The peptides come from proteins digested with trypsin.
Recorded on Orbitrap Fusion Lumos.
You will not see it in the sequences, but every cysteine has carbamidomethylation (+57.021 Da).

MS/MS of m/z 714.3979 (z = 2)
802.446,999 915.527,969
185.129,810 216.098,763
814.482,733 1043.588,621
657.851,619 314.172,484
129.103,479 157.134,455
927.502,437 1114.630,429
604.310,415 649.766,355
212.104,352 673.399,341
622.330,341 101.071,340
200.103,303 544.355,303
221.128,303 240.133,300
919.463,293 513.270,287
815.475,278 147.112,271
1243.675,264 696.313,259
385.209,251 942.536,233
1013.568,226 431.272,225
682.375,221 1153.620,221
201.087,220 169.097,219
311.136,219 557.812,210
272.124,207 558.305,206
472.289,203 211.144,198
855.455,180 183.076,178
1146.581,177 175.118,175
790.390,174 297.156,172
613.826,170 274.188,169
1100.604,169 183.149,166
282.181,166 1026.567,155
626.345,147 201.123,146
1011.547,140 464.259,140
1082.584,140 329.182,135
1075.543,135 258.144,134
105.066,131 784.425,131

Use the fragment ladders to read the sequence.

For precursor m/z 714.3979 and charge 2+: neutral mass 1426.781 Da.

y series from the C-terminal end, starting value H2O + H+ (19.018):
y1 147.112: +128.094 = K
y3 431.272: +284.160 = possibly Q + R (order not shown)
y4 544.355: +113.083 = L/I
y5 673.399: +129.044 = E
y6 802.446: +129.047 = E
y7 915.527: +113.081 = L/I
y8 1043.588: +128.061 = Q
y9 1114.630: +71.042 = A
y10 1243.675: +129.045 = E
From the last y ion up to MH+: 184.11 = possibly A + L/I (order not shown)

b ladder (N-terminus first), start = proton (1.007):
b2 185.129: +184.122 = possibly A + L/I (order not shown)
b3 314.172: +129.043 = E
b4 385.209: +71.037 = A
b5 513.270: +128.061 = Q
b6 626.345: +113.075 = L/I
b? 1153.620: +527.275 = a stretch of undetermined residues
From the last b ion to the whole peptide (MH+ - H2O): 256.16 = possibly K + Q (order not shown)

The complement of y 431.272 lies 156.10 from b 1153.620: R
The complement of y 147.112 lies 128.06 from b 1153.620: Q

Combined: (184.122 Da)EAQLEELRQK. These steps give only the mass of each gap. Leu and Ile weigh the same, so both are written L.

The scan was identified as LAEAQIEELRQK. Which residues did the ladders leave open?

184.122: LA, 184.121 by calculation
Peptide mass: 1426.778 Da (calculated).

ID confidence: 0.99
Matched peaks:
imm Q: 101.07
y1-H2O+: 129.10
y1+: 147.11
a2+: 157.13
int AE-H2O: 183.08
b2+: 185.13
int AQ: 200.10
int AE: 201.09
y2-NH3+: 258.14
int AEA: 272.12
b3+: 314.17
b4+: 385.21
y3+: 431.27
b5+: 513.27
y4+: 544.36
y9++: 557.81
y10-NH3++: 613.83
y10++: 622.33
b6+: 626.35
y11++: 657.85
y5+: 673.40
y6-H2O+: 784.43
y6+: 802.45
y7+: 915.53
y8-NH3+: 1026.57
y8+: 1043.59
y9+: 1114.63
b10+: 1153.62
y10+: 1243.68